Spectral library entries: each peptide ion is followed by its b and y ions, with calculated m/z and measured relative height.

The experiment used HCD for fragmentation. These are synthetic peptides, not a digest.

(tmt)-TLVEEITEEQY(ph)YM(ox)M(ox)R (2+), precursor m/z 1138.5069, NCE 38
mass=175.119;height=44 [y1]
mass=331.218;height=90 [b1]
mass=444.302;height=100 [b2]
mass=543.370;height=72 [b3]
mass=672.413;height=58 [b4]
mass=801.456;height=96 [b5]
mass=914.540;height=49 [b6]
mass=1015.587;height=26 [b7]
mass=1144.630;height=20 [b8]
mass=1273.672;height=20 [b9]
mass=1401.731;height=12 [b10]
mass=1644.761;height=7 [b11]

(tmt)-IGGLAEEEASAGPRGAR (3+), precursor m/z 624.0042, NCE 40
mass=175.119;height=66 [y1]
mass=246.156;height=6 [y2]
mass=278.669;height=6 [y5²⁺]
mass=303.178;height=32 [y3]
mass=307.180;height=10 [y6²⁺]
mass=342.699;height=13 [y7²⁺]
mass=343.254;height=33 [b1]
mass=386.215;height=10 [y8²⁺]
mass=400.276;height=12 [b2]
mass=421.733;height=59 [y9²⁺]
mass=457.297;height=50 [b3]
mass=486.254;height=27 [y10²⁺]
mass=550.776;height=25 [y11²⁺]
mass=556.331;height=5 [y5]
mass=570.381;height=100 [b4]
mass=613.353;height=7 [y6]
mass=641.418;height=96 [b5]
mass=650.816;height=12 [y13²⁺]
mass=684.390;height=8 [y7]
mass=707.358;height=7 [y14²⁺]
mass=735.868;height=10 [y15²⁺]
mass=764.379;height=59 [y16²⁺]
mass=770.461;height=86 [b6]
mass=784.418;height=5 [b14²⁺]
mass=812.928;height=4 [b15²⁺]
mass=842.459;height=14 [y9]
mass=848.447;height=17 [b16²⁺]
mass=899.504;height=51 [b7]
mass=971.502;height=7 [y10]
mass=1028.546;height=21 [b8]
mass=1099.583;height=6 [b9]
mass=1100.544;height=8 [y11]
mass=1186.615;height=3 [b10]
mass=1229.587;height=5 [y12]
mass=1257.652;height=2 [b11]
mass=1300.624;height=5 [y13]
mass=1314.674;height=2 [b12]
mass=1413.708;height=1 [y14]
mass=1527.751;height=2 [y16]

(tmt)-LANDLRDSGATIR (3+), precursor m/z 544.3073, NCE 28
mass=175.119;height=4 [y1]
mass=494.780;height=100 [y9²⁺]
mass=514.290;height=2 [b7²⁺]
mass=604.341;height=2 [y6]
mass=643.361;height=32 [b4]
mass=672.359;height=3 [b11²⁺]
mass=719.368;height=2 [y7]
mass=728.901;height=2 [b12²⁺]

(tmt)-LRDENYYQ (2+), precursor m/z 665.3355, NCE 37
mass=147.076;height=91 [y1]
mass=310.140;height=47 [y2]
mass=343.254;height=7 [b1]
mass=372.216;height=27 [b4²⁺]
mass=429.238;height=80 [b5²⁺]
mass=473.203;height=2 [y3]
mass=499.355;height=4 [b2]
mass=510.769;height=100 [b6²⁺]
mass=592.301;height=66 [b7²⁺]
mass=614.382;height=16 [b3]
mass=743.425;height=7 [b4]
mass=857.468;height=34 [b5]
mass=987.417;height=4 [y7]
mass=1020.531;height=41 [b6]
mass=1183.594;height=15 [b7]

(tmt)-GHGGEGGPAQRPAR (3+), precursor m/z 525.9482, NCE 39
mass=175.119;height=52 [y1]
mass=212.629;height=13 [b2²⁺]
mass=241.140;height=15 [b3²⁺]
mass=269.650;height=20 [b4²⁺]
mass=287.192;height=16 [b1]
mass=334.172;height=20 [b5²⁺]
mass=343.209;height=46 [y3]
mass=362.682;height=33 [b6²⁺]
mass=391.193;height=50 [b7²⁺]
mass=424.251;height=18 [b2]
mass=426.744;height=12 [y8²⁺]
mass=455.254;height=100 [y9²⁺]
mass=475.238;height=15 [b9²⁺]
mass=538.294;height=18 [b4]
mass=576.797;height=26 [y12²⁺]
mass=617.318;height=16 [b11²⁺]
mass=645.327;height=27 [y13²⁺]
mass=667.336;height=47 [b5]
mass=701.363;height=38 [b13²⁺]
mass=724.358;height=26 [b6]
mass=781.379;height=46 [b7]
mass=1152.587;height=11 [y12]

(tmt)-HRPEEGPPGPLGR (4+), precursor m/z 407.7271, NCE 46
mass=175.119;height=51 [y1]
mass=184.118;height=2 [b1²⁺]
mass=221.642;height=7 [y4²⁺]
mass=232.140;height=37 [y2]
mass=250.153;height=3 [y5²⁺]
mass=250.480;height=3 [b4³⁺]
mass=262.169;height=14 [b2²⁺]
mass=310.695;height=5 [b3²⁺]
mass=345.224;height=64 [y3]
mass=367.229;height=16 [b1]
mass=375.216;height=63 [b4²⁺]
mass=375.716;height=20 [y8²⁺]
mass=439.738;height=84 [b5²⁺]
mass=440.238;height=37 [y9²⁺]
mass=442.277;height=41 [y4]
mass=468.248;height=100 [b6²⁺]
mass=499.299;height=32 [y5]
mass=516.775;height=18 [b7²⁺]
mass=523.330;height=5 [b2]
mass=565.301;height=5 [b8²⁺]
mass=596.352;height=17 [y6]
mass=878.468;height=4 [b5]
mass=879.468;height=2 [y9]
mass=935.490;height=5 [b6]

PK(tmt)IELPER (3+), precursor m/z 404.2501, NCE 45
mass=175.119;height=100 [y1]
mass=201.111;height=2 [y3²⁺]
mass=228.163;height=2 [b2²⁺]
mass=304.162;height=11 [y2]
mass=322.174;height=2 [y5²⁺]
mass=401.214;height=45 [y3]
mass=455.318;height=40 [b2]
mass=514.298;height=29 [y4]
mass=568.402;height=3 [b3]
mass=643.341;height=13 [y5]
mass=697.445;height=2 [b4]
mass=756.425;height=4 [y6]

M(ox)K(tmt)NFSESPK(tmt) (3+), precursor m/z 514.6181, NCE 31
mass=237.168;height=32 [y2²⁺]
mass=253.154;height=2 [b2²⁺]
mass=280.684;height=10 [y3²⁺]
mass=310.175;height=37 [b3²⁺]
mass=376.276;height=28 [y1]
mass=383.710;height=19 [b4²⁺]
mass=427.226;height=9 [b5²⁺]
mass=473.328;height=100 [y2]
mass=491.747;height=6 [b6²⁺]
mass=505.301;height=32 [b2]
mass=535.263;height=4 [b7²⁺]
mass=560.361;height=52 [y3]
mass=619.344;height=17 [b3]
mass=689.403;height=34 [y4]
mass=697.906;height=2 [y8²⁺]
mass=766.412;height=8 [b4]
mass=776.435;height=46 [y5]
mass=853.444;height=3 [b5]
mass=923.504;height=5 [y6]
mass=982.487;height=3 [b6]
mass=1037.547;height=1 [y7]
mass=1069.519;height=3 [b7]

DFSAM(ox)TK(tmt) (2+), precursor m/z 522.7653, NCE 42
mass=263.103;height=33 [b2]
mass=350.135;height=11 [b3]
mass=376.276;height=62 [y1]
mass=477.323;height=100 [y2]
mass=624.359;height=20 [y3]
mass=695.396;height=7 [y4]
mass=782.428;height=6 [y5]

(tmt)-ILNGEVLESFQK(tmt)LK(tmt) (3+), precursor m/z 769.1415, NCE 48
mass=343.254;height=100 [b1]
mass=376.276;height=60 [y1]
mass=423.812;height=2 [y3²⁺]
mass=456.338;height=38 [b2]
mass=487.842;height=2 [y4²⁺]
mass=489.360;height=31 [y2]
mass=561.376;height=2 [y5²⁺]
mass=570.381;height=24 [b3]
mass=604.892;height=5 [y6²⁺]
mass=627.403;height=23 [b4]
mass=756.445;height=70 [b5]
mass=846.618;height=6 [y3]
mass=855.514;height=27 [b6]
mass=968.598;height=8 [b7]
mass=974.676;height=3 [y4]
mass=1097.640;height=4 [b8]
mass=1121.745;height=2 [y5]
mass=1184.672;height=3 [b9]
mass=1208.777;height=2 [y6]
mass=1337.819;height=2 [y7]

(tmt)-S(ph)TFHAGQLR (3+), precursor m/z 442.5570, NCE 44
mass=175.119;height=49 [y1]
mass=288.203;height=8 [y2]
mass=341.193;height=11 [y6²⁺]
mass=391.675;height=4 [b4²⁺]
mass=397.169;height=11 [b1]
mass=416.262;height=5 [y3]
mass=427.194;height=1 [b5²⁺]
mass=473.283;height=53 [y4]
mass=498.216;height=3 [b2]
mass=544.320;height=100 [y5]
mass=645.285;height=6 [b3]
mass=681.379;height=10 [y6]

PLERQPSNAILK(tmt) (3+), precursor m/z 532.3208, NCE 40
mass=211.144;height=8 [b2]
mass=312.677;height=8 [b5²⁺]
mass=340.187;height=2 [b3]
mass=361.203;height=3 [b6²⁺]
mass=376.276;height=70 [y1]
mass=404.719;height=8 [b7²⁺]
mass=461.741;height=12 [b8²⁺]
mass=489.360;height=100 [y2]
mass=496.288;height=11 [b4]
mass=497.259;height=5 [b9²⁺]
mass=602.444;height=20 [y3]
mass=624.346;height=14 [b5]
mass=628.388;height=4 [y9²⁺]
mass=673.481;height=7 [y4]
mass=692.909;height=9 [y10²⁺]
mass=749.451;height=9 [y11²⁺]
mass=787.524;height=3 [y5]
mass=808.431;height=7 [b7]
mass=874.556;height=1 [y6]
mass=922.474;height=17 [b8]
mass=971.609;height=3 [y7]
mass=993.511;height=14 [b9]
mass=1106.595;height=1 [b10]